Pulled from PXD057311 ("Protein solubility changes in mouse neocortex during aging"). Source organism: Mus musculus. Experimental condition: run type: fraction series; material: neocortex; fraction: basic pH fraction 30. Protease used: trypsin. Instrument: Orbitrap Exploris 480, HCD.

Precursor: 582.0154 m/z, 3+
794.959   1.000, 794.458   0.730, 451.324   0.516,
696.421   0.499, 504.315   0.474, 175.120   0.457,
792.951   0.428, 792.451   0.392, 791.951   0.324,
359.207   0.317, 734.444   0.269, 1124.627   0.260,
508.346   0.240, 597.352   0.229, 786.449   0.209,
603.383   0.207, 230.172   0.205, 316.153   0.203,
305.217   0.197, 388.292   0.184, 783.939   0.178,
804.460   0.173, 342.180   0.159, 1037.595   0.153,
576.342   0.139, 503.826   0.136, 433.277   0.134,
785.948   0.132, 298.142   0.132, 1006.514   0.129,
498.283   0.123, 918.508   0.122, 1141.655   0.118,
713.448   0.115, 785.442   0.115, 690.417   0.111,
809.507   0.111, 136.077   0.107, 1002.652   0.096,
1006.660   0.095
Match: [TMTpro]-GAAVSNNIVVRPSR (99%)
Modified residues: a TMTpro tag on the N-terminus; Calculated mass: 1743.0076 Da; Precursor mass error: +9.6 ppm; Backbone bonds with an ion: 9 of 13; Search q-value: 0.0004; Species: Mus musculus; Residues the ladder does not order: G1-A2, V9-R11, P12-S13
What each peak is: y1 175.120; tag ion 305.217; y3-NH3 342.180; y3 359.207; b2 433.277; y4-NH3 498.283; b3 504.315; parent-NH3+++ 576.342; y5-NH3 597.352; b4 603.383; b5 690.417; y6-NH3 696.421; y6 713.448; b6-H2O 786.449; b6 804.460; y7-NH3 809.507; b7 918.508; y9-NH3 1037.595; y10-NH3 1124.627; y10 1141.655